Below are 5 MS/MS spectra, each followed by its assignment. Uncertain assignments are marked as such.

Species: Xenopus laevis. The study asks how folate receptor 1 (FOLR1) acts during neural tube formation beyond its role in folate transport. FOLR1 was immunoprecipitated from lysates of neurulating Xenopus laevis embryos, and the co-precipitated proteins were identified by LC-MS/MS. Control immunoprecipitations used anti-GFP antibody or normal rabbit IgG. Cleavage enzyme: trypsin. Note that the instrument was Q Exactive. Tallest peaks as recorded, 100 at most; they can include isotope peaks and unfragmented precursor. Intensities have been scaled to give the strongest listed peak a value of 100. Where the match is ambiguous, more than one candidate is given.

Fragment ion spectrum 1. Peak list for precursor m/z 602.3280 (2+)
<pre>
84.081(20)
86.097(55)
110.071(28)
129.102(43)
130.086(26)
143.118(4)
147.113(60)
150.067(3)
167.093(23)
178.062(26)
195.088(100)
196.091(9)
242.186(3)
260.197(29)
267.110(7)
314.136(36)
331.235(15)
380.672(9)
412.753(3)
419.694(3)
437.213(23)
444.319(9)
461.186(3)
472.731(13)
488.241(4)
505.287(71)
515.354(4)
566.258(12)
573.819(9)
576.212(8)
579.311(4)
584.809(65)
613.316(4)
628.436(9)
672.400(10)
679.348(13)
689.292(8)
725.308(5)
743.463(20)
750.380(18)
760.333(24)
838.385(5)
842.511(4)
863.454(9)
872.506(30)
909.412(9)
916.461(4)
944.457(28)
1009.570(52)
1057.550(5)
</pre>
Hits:
1. GHHEDIALALK (moderate)
Marked peaks: 195.088 -> b2; 505.287 -> y9²⁺; 147.113 -> y1; 86.097 -> imm. L/I; 1009.570 -> y9; 129.102 -> y1-H2O; 314.136 -> b3-H2O; 872.506 -> y8; 260.197 -> y2; 110.071 -> imm. H; 944.457 -> b9; 130.086 -> y1-NH3; 760.333 -> b7; 167.093 -> a2; 437.213 -> b8²⁺; 84.081 -> imm. K-NH3; 743.463 -> y7; 331.235 -> y3; 472.731 -> b9²⁺; 380.672 -> b7²⁺; 444.319 -> y4; 573.819 -> y10²⁺; 628.436 -> y6; 196.091 -> b2 iso1; 689.292 -> b6; 576.212 -> b5; 267.110 -> internal HE; 1057.550 -> b10; 515.354 -> y5; 916.461 -> a9; 461.186 -> b4; 242.186 -> y2-H2O

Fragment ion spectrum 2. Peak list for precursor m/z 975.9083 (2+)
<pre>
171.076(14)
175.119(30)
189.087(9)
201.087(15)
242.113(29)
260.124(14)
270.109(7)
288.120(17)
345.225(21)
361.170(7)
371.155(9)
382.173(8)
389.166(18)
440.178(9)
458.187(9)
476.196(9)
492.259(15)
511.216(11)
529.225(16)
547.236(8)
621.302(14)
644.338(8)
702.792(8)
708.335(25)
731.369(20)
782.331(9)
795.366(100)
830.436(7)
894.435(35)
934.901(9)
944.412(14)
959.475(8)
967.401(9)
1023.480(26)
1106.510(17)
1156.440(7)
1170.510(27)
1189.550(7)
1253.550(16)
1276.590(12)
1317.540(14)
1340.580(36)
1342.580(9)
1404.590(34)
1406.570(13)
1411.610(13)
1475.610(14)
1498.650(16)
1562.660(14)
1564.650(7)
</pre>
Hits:
1. TSAESASMM(+31.99)EVSSEM(+15.99)GIR (weak)
2. TSAESASM(+31.99)MEVSSEM(+15.99)GIR (weak)
Marked peaks (top candidate): 795.366 -> y7; 1340.580 -> y12-CH4SO; 894.435 -> y8; 1404.590 -> y12; 175.119 -> y1; 242.113 -> b3-H2O; 1023.480 -> y9; 708.335 -> y6; 345.225 -> y3; 731.369 -> y7-CH4SO; 389.166 -> b4; 288.120 -> internal SAE; 1498.650 -> y14-CH4SO; 529.225 -> b6-H2O; 1253.550 -> y11-CH4SO; 492.259 -> y4; 201.087 -> internal AE; 1317.540 -> y11; 1562.660 -> y14; 621.302 -> y5; 171.076 -> b2-H2O; 260.124 -> b3; 1475.610 -> y13; 1411.610 -> y13-CH4SO; 967.401 -> precursor-NH3²⁺; 189.087 -> b2; 371.155 -> b4-H2O; 458.187 -> b5-H2O; 476.196 -> b5; 547.236 -> b6; 644.338 -> y6-CH4SO; 702.792 -> y12²⁺; 959.475 -> y9-CH4SO; 1156.440 -> b11; 830.436 -> y8-CH4SO; 270.109 -> internal SAE-H2O; 361.170 -> a4

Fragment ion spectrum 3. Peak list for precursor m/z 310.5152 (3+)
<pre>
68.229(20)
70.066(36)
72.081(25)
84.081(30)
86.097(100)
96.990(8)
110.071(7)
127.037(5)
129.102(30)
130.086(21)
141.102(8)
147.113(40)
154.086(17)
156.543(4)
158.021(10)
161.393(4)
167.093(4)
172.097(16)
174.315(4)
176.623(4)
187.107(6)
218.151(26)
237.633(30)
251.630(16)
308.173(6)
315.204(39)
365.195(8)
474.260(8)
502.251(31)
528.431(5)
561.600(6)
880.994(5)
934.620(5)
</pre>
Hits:
1. (+57.02)-VHAHLPAK (moderate)
2. VH(+57.02)AHLPAK (very weak)
Marked peaks (top candidate): 86.097 -> imm. L/I; 147.113 -> y1; 315.204 -> y3; 70.066 -> imm. P; 502.251 -> b4; 84.081 -> imm. K-NH3; 129.102 -> a1; 218.151 -> y2; 72.081 -> imm. V; 130.086 -> y1-NH3; 251.630 -> b4²⁺; 365.195 -> b3; 474.260 -> a4; 110.071 -> imm. H; 308.173 -> b5²⁺

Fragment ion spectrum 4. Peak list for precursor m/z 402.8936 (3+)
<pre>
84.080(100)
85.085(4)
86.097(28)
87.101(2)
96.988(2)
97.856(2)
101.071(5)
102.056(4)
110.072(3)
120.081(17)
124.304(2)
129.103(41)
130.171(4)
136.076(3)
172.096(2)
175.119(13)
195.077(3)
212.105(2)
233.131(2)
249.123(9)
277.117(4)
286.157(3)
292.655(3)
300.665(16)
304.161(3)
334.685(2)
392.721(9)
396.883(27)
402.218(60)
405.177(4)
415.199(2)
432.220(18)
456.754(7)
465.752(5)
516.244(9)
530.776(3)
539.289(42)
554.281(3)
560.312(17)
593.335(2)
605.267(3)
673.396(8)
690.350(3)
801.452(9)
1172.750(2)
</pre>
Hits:
1. KFEQIKQER as its M+1 isotope (very strong)
Marked peaks: 84.080 -> imm. K-NH3; 539.289 -> y8²⁺; 86.097 -> imm. L/I; 396.883 -> precursor-NH3³⁺; 432.220 -> y3; 120.081 -> imm. F; 560.312 -> y4; 175.119 -> y1; 249.123 -> internal FE-CO; 392.721 -> y6-NH3²⁺; 801.452 -> y6; 516.244 -> b4-NH3; 673.396 -> y5; 456.754 -> y7-H2O²⁺; 465.752 -> y7²⁺; 101.071 -> imm. Q; 405.177 -> internal FEQ; 102.056 -> imm. E; 85.085 -> imm. K-NH3 iso1; 277.117 -> internal FE; 304.161 -> y2; 530.776 -> y8-NH3²⁺; 415.199 -> y3-NH3; 87.101 -> imm. L/I iso1

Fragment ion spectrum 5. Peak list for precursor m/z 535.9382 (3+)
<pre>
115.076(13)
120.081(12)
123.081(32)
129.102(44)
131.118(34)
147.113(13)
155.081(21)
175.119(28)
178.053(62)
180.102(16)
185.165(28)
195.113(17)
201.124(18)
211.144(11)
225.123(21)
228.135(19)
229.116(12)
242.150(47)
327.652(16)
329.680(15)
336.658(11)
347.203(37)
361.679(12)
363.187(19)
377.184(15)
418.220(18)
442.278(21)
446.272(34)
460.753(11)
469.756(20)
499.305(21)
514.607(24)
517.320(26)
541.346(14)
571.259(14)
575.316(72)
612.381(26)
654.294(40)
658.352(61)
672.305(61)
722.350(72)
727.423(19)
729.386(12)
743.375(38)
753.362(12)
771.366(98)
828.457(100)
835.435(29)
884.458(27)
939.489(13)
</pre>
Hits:
1. (+57.02)-GRDQGTVIM(+15.99)EVTAR (weak)
2. GRD(+57.02)QGTVIM(+15.99)EVTAR (very weak)
Marked peaks (top candidate): 722.350 -> y6; 575.316 -> y5; 658.352 -> y6-CH4SO; 672.305 -> b6; 654.294 -> b6-H2O; 347.203 -> y3; 446.272 -> y4; 835.435 -> y7; 175.119 -> y1; 884.458 -> b8; 514.607 -> precursor-CH4SO³⁺; 201.124 -> internal TV; 418.220 -> y7²⁺; 327.652 -> b6-H2O²⁺; 329.680 -> y6-CH4SO²⁺; 377.184 -> b7-H2O²⁺; 571.259 -> b5; 361.679 -> y6²⁺; 229.116 -> internal EV; 753.362 -> b7-H2O; 336.658 -> b6²⁺